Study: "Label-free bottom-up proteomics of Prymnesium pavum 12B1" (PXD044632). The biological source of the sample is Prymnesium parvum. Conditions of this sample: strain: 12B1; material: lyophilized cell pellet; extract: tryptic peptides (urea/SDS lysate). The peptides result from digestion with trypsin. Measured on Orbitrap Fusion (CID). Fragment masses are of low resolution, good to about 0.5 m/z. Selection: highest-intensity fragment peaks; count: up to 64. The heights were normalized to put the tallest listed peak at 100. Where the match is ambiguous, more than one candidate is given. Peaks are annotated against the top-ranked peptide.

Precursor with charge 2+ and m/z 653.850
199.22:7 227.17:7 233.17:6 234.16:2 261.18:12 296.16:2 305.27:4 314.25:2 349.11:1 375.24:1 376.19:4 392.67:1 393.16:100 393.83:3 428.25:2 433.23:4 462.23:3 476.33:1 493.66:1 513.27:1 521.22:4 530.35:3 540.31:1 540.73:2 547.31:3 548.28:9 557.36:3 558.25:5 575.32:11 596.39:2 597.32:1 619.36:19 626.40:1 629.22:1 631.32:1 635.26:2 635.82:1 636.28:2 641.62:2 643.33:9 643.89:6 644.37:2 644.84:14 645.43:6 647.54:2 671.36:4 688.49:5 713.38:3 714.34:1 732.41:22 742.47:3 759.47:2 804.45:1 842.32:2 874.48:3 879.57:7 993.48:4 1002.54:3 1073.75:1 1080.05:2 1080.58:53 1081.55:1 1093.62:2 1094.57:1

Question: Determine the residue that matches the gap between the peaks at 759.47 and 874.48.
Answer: The observed gap, 115.01, agrees with the residue mass of aspartate (D), 115.03.

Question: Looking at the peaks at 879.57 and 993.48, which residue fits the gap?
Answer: gap=113.91; residue=asparagine (N); residue mass=114.04

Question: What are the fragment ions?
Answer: 199.22 -> a2 | 227.17 -> b2 | 234.16 -> y2 | 296.16 -> b3-H2O | 305.27 -> y3 | 376.19 -> y4 | 433.23 -> y5 | 530.35 -> y6-H2O | 540.73 -> y11(2+) | 547.31 -> a5 | 548.28 -> y6 | 557.36 -> b5-H2O | 558.25 -> b5-NH3 | 575.32 -> b5 | 619.36 -> y7 | 644.84 -> parent-H2O(2+) | 671.36 -> b6-NH3 | 688.49 -> b6 | 732.41 -> y8 | 742.47 -> b7-NH3 | 759.47 -> b7 | 874.48 -> b8 | 879.57 -> y9 | 993.48 -> y10 | 1002.54 -> b10 | 1080.58 -> y11 | 1081.55 -> y11 iso1

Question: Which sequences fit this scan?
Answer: IISNFLADGAASK (0.99)

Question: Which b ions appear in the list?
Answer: b2, b5, b6, b7, b8 and b10.

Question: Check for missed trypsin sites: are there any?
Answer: The peptide contains none.

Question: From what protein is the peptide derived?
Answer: cGMP-dependent protein kinase (AB1Y20_012674, A0AB34ILH4), residues 638 to 650.

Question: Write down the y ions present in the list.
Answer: y2, y3, y4, y5, y6, y7, y8, y9, y10 and y11.